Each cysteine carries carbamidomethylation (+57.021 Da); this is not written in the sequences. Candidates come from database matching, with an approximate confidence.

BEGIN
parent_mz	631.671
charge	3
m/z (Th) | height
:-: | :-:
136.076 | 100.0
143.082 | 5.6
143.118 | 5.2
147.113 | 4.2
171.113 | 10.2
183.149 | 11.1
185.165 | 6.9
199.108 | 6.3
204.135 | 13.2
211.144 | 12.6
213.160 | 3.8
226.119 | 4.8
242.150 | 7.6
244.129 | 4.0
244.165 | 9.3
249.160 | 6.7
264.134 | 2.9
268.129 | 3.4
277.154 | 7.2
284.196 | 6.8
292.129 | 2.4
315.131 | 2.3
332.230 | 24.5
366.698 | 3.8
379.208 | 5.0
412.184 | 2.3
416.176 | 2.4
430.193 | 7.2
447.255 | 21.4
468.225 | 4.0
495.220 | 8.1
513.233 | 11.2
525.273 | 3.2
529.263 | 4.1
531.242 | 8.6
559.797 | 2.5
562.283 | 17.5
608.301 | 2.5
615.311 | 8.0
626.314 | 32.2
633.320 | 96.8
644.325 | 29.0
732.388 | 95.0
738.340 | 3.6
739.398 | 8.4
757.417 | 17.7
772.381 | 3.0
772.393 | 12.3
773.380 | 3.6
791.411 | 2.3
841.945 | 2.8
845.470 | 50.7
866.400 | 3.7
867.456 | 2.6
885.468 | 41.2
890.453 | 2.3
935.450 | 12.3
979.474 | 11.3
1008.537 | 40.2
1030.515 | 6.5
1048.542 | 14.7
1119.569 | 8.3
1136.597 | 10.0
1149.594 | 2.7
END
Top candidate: IPTSGSTIQYLVADDKGK
Confidence in the match: 0.99
Competing matches: -
Modified residues: none; Chemical formula: C83H137N21O29; Calculated monoisotopic mass: 1891.9891 Da; Bonds covered: 14 of 17; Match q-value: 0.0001
Peaks accounted for: 147.113 is y1, 204.135 is y2, 332.230 is y3, 447.255 is y4, 562.283 is y5, 633.320 is y6, 732.388 is y7, 366.698 is y7^2, 845.470 is y8, 1008.537 is y9, 1136.597 is y10, 791.411 is y15^2, 890.453 is y17^2, 211.144 is b2, 644.325 is b7, 757.417 is b8, 885.468 is b9, 1048.542 is b10, 615.311 is y6-H2O, 1119.569 is y10-NH3, 559.797 is y10-H2O^2, 525.273 is b6-H2O, 626.314 is b7-H2O, 739.398 is b8-H2O, 867.456 is b9-H2O, 1030.515 is b10-H2O, 183.149 is a2, 284.196 is a3, 143.118 is int(VA-CO), 171.113 is int(VA), 185.165 is int(LV-CO), 199.108 is int(PT), 213.160 is int(LV), 242.150 is int(IQ), 244.129 is int(DK), 249.160 is int(YL-CO), 264.134 is int(QY-CO), 277.154 is int(YL), 292.129 is int(QY), 416.176 is int(DDKG), 430.193 is int(ADDK), 531.242 is int(PTSGST), 136.076 is Y immonium

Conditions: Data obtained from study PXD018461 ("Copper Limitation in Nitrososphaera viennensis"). The specimen is from Nitrososphaera viennensis EN76. The digestion used trypsin. Source instrument: Q Exactive Plus. Charge deconvolution was applied to those fragments whose charge was readable.